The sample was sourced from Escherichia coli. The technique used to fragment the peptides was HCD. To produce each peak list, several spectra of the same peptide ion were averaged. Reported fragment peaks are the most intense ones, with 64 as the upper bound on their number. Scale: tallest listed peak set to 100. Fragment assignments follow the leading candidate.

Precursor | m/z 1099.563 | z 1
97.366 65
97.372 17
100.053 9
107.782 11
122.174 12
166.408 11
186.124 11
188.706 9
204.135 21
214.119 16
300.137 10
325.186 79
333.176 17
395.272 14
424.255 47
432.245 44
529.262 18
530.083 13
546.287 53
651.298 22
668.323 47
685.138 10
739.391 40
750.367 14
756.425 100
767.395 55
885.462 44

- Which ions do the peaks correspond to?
  - y2, 204.14
- y3, 333.18
- y4, 432.25
- y5, 546.29
- y7, 756.43
- y8, 885.46
- b6, 668.32
- b7, 767.40
- y2-H2O, 186.12
- y5-NH3, 529.26
- y7-NH3, 739.39
- b6-NH3, 651.30
- b7-NH3, 750.37
- int(NV), 214.12
- int(PLN), 325.19
- int(PLNV), 424.26

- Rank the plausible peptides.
  VDEPLNVEGK (confident)

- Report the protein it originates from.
  Signal recognition particle receptor FtsY (ftsY, P10121), residues 282 to 291.

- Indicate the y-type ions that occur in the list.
  y2, y3, y4, y5, y7 and y8.

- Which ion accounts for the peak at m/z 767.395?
  The peak at m/z 767.395 is the ion b7, which here means the first 7 residues (VDEPLNV), charge 1+.